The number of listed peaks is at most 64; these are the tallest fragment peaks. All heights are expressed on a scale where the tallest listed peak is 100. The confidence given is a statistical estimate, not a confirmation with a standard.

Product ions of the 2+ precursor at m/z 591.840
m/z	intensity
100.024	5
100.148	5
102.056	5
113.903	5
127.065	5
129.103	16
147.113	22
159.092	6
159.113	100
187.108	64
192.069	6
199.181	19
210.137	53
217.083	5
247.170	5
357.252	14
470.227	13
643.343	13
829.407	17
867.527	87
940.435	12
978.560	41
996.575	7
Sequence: SVEPGKVEPLK
Confidence: 0.99
PTMs: none | Molecular formula: C53H91N13O17 | Share of listed intensity explained: 70% | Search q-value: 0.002 | Source protein: Aconitate hydratase A (citB, P09339) | Organism: Bacillus subtilis | Cleavage: one end was not made by the enzyme | Order not fixed by the main ion series: S1-V2, P4-G5, K6-E8, P9-L10
Ions assigned: imm. E at 102.056, y(1)-18 at 129.103, y(1) at 147.113, a(2) at 159.113, b(2) at 187.108, y(3) at 357.252, b(5) at 470.227, y(8) at 867.527, y(9)-18 at 978.560, y(9) at 996.575

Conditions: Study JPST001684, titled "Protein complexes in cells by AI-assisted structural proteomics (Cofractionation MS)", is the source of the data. Sample origin: Bacillus subtilis subsp. subtilis str. 168. Sample conditions: strain: 168. Digestion protease: trypsin. Instrument for these spectra: Q Exactive.